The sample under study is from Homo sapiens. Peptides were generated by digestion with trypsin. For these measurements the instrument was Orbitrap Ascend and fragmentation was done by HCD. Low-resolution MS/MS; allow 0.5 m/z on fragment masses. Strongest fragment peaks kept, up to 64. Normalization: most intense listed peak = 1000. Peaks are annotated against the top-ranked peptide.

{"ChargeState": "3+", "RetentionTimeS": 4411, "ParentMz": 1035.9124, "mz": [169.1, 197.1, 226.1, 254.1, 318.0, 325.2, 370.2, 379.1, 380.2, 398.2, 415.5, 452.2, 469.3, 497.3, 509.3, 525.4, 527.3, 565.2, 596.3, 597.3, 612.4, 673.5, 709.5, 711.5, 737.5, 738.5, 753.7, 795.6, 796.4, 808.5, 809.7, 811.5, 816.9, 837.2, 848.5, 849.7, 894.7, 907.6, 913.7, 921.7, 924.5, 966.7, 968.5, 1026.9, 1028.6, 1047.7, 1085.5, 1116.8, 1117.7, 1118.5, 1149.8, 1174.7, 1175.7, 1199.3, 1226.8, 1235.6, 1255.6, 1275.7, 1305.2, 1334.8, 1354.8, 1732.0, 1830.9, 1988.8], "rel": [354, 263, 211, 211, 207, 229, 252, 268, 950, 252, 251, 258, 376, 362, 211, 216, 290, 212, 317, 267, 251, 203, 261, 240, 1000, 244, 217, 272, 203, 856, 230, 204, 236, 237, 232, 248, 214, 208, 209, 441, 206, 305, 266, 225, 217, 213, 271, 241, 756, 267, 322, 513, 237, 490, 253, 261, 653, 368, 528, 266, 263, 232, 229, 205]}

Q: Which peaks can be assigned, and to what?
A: 380.2 is y3 | 527.3 is y4 | 921.7 is y8 | 1117.7 is y10 | 1174.7 is y11 | 1275.7 is y12 | 816.9 is y15²⁺ | 1085.5 is y19²⁺ | 1199.3 is y21²⁺ | 1255.6 is y22²⁺ | 1305.2 is y23²⁺ | 398.2 is b5 | 497.3 is b6 | 596.3 is b7 | 709.5 is b8 | 525.4 is b11²⁺ | 1732.0 is b16 | 1830.9 is b17 | 966.7 is b18²⁺ | 509.3 is y4-H2O | 370.2 is a5 | 737.5 is y6 or b14²⁺ | 808.5 is y7 or b9 | 1149.8 is y20²⁺ or b22²⁺ | 1354.8 is y24²⁺ or b26-H2O²⁺ | 1118.5 is y10+i | 1175.7 is y11+i

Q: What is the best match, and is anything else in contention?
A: SGGPVVVLVQLER(+10.01)EEEVTGPVIAPLFPQK(+8.01) (confidence 99%)

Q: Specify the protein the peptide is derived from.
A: U5 small nuclear ribonucleoprotein 200 kDa helicase (SNRNP200, O75643), residues 2031 to 2059.

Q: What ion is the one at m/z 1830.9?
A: That's b17 at m/z 1830.9, in other words the first 17 residues (SGGPVVVLVQLEREEEV), charge 1+.

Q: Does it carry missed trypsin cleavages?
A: No missed sites.